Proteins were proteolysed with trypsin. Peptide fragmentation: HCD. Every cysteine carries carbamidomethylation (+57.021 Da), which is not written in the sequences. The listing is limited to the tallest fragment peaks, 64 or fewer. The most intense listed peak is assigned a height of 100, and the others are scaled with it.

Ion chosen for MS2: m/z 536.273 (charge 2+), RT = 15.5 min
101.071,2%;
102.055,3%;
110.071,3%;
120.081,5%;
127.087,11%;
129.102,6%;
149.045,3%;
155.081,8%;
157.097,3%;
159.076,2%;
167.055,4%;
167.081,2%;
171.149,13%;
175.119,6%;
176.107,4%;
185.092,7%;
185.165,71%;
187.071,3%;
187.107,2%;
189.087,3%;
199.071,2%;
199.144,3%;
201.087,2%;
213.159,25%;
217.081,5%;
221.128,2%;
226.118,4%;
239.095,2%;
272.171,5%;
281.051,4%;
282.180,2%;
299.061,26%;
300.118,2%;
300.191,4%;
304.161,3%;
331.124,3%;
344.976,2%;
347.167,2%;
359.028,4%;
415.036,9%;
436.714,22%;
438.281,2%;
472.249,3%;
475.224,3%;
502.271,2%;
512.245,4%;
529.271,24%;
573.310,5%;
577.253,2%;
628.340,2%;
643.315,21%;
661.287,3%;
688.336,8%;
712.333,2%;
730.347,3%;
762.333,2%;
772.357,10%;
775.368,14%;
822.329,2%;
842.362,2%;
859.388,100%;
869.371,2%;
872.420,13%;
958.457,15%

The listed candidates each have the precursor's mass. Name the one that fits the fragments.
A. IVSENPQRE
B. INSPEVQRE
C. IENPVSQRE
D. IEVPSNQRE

Option A. Per candidate, the matched b and y ions number 8 for A, 2 for B, 2 for C and 3 for D.

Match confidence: 0.99
Marked peaks: imm(Q) = 101.071 | imm(E) = 102.055 | a2 = 185.165 | internal-VS = 187.107 | internal-SE-CO = 189.087 | internal-SE-H2O = 199.071 | b2 = 213.159 | internal-SE = 217.081 | internal-PQ = 226.118 | b3-H2O = 282.180 | b3 = 300.191 | y2 = 304.161 | internal-SEN = 331.124 | y4-NH3 = 512.245 | y4 = 529.271 | y5 = 643.315 | y6 = 772.357 | y7-NH3 = 842.362 | y7 = 859.388 | y8 = 958.457